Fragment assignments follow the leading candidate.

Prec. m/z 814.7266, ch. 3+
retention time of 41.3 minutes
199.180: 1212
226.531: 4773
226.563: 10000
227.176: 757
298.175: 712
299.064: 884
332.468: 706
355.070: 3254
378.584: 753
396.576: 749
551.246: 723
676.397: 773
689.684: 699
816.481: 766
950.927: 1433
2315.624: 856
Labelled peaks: 950.93 -> y(19)²⁺, 227.18 -> b(2), 199.18 -> a(2)
Rank 1: ILTTLSAGSSSTSSTGKDSTEHQF (tentative, 60%)
Precursor neutral mass: 2441.158 Da

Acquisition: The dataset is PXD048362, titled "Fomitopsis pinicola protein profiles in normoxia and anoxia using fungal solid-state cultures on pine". Species: Fomitopsis pinicola. The sample was digested using trypsin. MS used: Orbitrap Exploris 480.